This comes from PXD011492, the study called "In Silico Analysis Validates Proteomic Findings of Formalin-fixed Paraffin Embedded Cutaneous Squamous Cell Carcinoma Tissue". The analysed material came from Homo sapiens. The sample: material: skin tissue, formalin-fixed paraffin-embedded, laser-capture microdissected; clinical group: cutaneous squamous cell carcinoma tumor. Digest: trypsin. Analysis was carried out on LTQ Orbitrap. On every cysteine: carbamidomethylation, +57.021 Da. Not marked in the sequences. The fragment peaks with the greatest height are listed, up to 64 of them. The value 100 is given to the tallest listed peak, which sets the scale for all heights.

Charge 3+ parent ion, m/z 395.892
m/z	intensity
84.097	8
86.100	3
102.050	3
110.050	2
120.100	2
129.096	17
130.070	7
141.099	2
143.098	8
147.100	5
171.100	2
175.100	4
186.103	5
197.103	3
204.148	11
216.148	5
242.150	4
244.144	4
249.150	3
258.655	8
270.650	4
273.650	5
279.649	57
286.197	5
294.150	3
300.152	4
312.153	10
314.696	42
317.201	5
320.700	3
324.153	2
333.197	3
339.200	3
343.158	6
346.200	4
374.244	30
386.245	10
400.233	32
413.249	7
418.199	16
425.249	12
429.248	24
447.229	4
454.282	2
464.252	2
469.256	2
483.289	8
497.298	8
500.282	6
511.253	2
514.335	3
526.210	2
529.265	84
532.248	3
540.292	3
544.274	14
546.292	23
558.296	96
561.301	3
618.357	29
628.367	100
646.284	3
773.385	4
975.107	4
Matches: no reliable match